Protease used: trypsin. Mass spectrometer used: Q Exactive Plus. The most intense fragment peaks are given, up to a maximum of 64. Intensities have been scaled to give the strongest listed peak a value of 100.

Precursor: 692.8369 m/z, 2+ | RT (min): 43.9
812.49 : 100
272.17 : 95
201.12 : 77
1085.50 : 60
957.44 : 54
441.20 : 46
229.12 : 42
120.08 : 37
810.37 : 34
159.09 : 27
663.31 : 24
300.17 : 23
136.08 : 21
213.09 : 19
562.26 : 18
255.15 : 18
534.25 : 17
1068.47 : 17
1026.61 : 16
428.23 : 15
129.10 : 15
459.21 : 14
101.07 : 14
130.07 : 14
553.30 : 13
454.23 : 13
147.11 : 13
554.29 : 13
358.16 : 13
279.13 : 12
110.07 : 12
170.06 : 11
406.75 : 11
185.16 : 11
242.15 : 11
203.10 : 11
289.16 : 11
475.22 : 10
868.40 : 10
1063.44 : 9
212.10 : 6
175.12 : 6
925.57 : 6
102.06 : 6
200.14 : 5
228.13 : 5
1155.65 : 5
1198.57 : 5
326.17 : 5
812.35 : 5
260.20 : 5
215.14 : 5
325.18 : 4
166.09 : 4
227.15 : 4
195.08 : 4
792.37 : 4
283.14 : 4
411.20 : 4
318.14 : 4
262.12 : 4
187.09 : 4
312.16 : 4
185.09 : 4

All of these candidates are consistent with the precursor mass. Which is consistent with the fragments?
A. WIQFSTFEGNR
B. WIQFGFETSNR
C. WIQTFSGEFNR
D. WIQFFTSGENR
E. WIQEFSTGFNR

It's D: WIQFFTSGENR. The matched b and y ions number 9 for A, 8 for B, 7 for C, 11 for D and 7 for E.

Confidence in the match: near certain, 99%
Peak annotations: 101.07 imm(Q), 102.06 imm(E), 120.08 imm(F), 159.09 imm(W), 175.12 y1, 242.15 IQ internal, 272.17 a2, 289.16 y2, 300.17 b2, 411.20 b3-NH3, 428.23 b3, 475.22 y4, 534.25 y9-H2O^2, 562.26 y5, 663.31 y6, 792.37 y7-H2O, 810.37 y7, 957.44 y8, 1068.47 y9-NH3, 1085.50 y9, 1198.57 y10